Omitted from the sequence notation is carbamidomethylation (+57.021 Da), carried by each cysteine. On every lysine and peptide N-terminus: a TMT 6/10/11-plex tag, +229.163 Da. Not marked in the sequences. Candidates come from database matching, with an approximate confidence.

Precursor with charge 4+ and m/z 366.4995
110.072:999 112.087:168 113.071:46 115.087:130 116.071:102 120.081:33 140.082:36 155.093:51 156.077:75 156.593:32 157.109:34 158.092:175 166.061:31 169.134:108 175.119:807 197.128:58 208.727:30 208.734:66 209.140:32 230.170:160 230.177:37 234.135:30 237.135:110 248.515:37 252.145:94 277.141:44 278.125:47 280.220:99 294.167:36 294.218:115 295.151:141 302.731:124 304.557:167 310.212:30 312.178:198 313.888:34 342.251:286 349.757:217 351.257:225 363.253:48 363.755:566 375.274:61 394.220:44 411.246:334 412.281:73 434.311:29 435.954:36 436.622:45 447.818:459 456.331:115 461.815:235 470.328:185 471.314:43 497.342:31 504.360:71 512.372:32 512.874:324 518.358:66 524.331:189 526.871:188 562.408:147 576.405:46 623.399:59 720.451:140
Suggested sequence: KRPVIVHR (firm)
Bonds covered: 7 of 7; Species: Homo sapiens; Residues whose order the peaks leave open: none
Fragment ions:
m/z 110.072: imm(H)
m/z 112.087: imm(R-NH3)
m/z 156.593: y2(2+)
m/z 157.109: y1-H2O
m/z 158.092: y1-NH3
m/z 169.134: int(PV-CO)
m/z 175.119: y1
m/z 197.128: int(PV)
m/z 209.140: int(VH-CO)
m/z 230.170: whole tag
m/z 237.135: int(VH)
m/z 248.515: b2(3+)
m/z 294.167: y2-H2O
m/z 294.218: b1(2+)
m/z 295.151: y2-NH3
m/z 310.212: int(PVI)
m/z 312.178: y2
m/z 313.888: b4(3+)
m/z 363.755: b2-NH3(2+)
m/z 394.220: y3-NH3
m/z 411.246: y3
m/z 412.281: b3-NH3(2+)
m/z 461.815: b4-NH3(2+)
m/z 470.328: b4(2+)
m/z 518.358: b5-NH3(2+)
m/z 524.331: y4
m/z 526.871: b5(2+)
m/z 576.405: b6(2+)
m/z 623.399: y5
m/z 720.451: y6

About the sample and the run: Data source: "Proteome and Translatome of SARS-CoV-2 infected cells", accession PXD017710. The biological source of the sample is Homo sapiens. Sample details: run type: fraction series; material: cells; fraction: 8. The protease used was trypsin. Note that the data were acquired on Q Exactive HF with HCD fragmentation.